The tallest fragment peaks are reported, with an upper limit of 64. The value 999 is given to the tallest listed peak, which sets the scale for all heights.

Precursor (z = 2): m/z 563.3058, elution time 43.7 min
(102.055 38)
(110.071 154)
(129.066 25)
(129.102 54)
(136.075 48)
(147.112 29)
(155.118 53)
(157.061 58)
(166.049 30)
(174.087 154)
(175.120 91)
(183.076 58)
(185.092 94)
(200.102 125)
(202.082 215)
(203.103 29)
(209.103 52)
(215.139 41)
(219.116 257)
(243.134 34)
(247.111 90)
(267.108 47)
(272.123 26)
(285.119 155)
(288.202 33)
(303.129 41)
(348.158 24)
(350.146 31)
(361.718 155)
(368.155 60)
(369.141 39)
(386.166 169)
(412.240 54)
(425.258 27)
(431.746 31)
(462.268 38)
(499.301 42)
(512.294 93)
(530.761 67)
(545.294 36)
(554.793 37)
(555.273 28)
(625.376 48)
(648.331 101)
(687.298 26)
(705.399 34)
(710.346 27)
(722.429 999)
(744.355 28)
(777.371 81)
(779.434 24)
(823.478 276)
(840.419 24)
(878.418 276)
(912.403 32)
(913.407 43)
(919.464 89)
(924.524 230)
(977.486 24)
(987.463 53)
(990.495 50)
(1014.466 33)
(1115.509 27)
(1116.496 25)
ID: NSTTPLSHIR (confidence 99%)
Chemical formula: C47H80N16O16
Mass error: +2.9 ppm
Cleavages seen: 8 of 9
Observed mass: 1124.597 Da
Order taken from the database: N1-S2
Annotation:
| m/z | ion |
|---|---|
| 175.12 | y1 |
| 288.20 | y2 |
| 425.26 | y3 |
| 512.29 | y4 |
| 625.38 | y5 |
| 722.43 | y6 |
| 361.72 | y6 2+ |
| 823.48 | y7 |
| 412.24 | y7 2+ |
| 924.52 | y8 |
| 202.08 | b2 |
| 303.13 | b3 |
| 705.40 | y6-NH3 |
| 285.12 | b3-H2O |
| 386.17 | b4-H2O |
| 174.09 | a2 |
| 554.79 | p-NH3 2+ |
| 185.09 | int(TT-H2O) |
| 203.10 | int(TT) |
| 110.07 | imm H |

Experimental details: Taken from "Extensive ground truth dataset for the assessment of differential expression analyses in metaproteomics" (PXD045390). The protein sample was treated with trypsin for digestion. Fragmentation by HCD; spectra measured on Orbitrap Exploris 480.